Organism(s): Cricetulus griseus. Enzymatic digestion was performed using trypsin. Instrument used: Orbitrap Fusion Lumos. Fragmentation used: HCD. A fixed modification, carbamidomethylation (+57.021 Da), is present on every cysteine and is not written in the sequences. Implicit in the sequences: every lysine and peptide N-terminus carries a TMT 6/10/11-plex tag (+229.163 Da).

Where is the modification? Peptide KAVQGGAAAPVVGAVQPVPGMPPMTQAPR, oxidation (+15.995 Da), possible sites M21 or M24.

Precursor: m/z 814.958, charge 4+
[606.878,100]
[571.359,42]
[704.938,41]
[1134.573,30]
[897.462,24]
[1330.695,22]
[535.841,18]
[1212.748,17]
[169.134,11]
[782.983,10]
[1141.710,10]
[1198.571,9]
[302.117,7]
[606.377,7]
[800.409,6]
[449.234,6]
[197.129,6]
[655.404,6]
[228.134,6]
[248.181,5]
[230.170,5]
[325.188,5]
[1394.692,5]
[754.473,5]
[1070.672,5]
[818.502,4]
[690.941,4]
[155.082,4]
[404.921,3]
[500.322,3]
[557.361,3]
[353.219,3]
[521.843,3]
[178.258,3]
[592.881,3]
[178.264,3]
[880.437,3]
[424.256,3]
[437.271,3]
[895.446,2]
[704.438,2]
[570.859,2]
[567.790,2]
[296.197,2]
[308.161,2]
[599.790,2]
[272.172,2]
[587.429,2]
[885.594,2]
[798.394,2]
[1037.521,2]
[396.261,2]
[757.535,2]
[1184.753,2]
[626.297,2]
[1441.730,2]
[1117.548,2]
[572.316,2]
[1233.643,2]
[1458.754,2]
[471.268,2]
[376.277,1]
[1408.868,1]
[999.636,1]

The position is M21, as in KAVQGGAAAPVVGAVQPVPGM(+15.99)PPMTQAPR. Placement on M21 fits y(8)^2 at 449.234, y(7) at 800.409 and y(8) at 897.462; placement on M24 does not.

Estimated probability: 99%
Peak annotations: 272.172 (y(2)), 471.268 (y(4)), 572.316 (y(5)), 800.409 (y(7)), 897.462 (y(8)), 449.234 (y(8)^2), 1198.571 (y(11)), 599.790 (y(11)^2), 1394.692 (y(13)), 587.429 (b(1)), 757.535 (b(3)), 885.594 (b(4)), 999.636 (b(6)), 500.322 (b(6)^2), 1070.672 (b(7)), 535.841 (b(7)^2), 1141.710 (b(8)), 571.359 (b(8)^2), 1212.748 (b(9)), 606.878 (b(9)^2), 655.404 (b(10)^2), 1408.868 (b(11)), 704.938 (b(11)^2), 754.473 (b(12)^2), 782.983 (b(13)^2), 818.502 (b(14)^2), 880.437 (y(8)-NH3), 1037.521 (y(10)-CH4SO), 1134.573 (y(11)-CH4SO), 567.790 (y(11)-CH4SO^2), 1233.643 (y(12)-CH4SO), 1330.695 (y(13)-CH4SO), 1458.754 (y(14)-CH4SO), 1184.753 (a(9)), 155.082 (int PG), 169.134 (int PV-CO), 197.129 (int PV), 228.134 (int VQ), 296.197 (int PVV), 302.117 (int PGM(+15.99)), 325.188 (int VQP), 353.219 (int PVVG), 424.256 (int VQPV), 626.297 (int PPMTQA), 230.170 (tag ion)